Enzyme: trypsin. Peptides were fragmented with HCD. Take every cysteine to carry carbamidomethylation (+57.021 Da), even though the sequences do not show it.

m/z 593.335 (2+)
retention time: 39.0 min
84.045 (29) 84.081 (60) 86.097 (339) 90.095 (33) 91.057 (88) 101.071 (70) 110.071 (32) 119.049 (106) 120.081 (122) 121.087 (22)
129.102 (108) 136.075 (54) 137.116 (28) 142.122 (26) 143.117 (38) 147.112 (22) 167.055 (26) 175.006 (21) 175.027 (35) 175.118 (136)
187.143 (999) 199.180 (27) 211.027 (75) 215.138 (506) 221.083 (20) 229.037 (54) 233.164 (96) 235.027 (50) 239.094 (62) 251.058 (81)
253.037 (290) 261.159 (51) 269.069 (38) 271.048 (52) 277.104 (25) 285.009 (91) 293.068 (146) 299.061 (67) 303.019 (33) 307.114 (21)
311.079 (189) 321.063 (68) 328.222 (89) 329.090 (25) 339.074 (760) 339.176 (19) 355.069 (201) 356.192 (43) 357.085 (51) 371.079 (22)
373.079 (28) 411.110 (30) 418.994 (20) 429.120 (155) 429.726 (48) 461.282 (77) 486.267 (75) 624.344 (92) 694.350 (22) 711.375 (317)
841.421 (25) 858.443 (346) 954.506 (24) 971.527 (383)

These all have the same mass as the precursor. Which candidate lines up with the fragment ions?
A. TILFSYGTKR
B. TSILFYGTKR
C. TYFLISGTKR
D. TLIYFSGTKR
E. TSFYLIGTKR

The peptide is TILFSYGTKR (A). Series b and y, matched ions: 11 for A, 3 for B, 2 for C, 8 for D and 2 for E.

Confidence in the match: 99%
Peak labels:
y1 175.12
y4 461.28
y5 624.34
y6 711.38
y6 2+ 356.19
y7 858.44
y7 2+ 429.73
y8 971.53
y8 2+ 486.27
b2 215.14
b3 328.22
y6-NH3 694.35
y7-NH3 841.42
y8-NH3 954.51
a2 187.14
int(LF-CO) 233.16
int(LF) 261.16
imm K-NH3 84.08
imm L/I 86.10
imm F 120.08
imm Y 136.08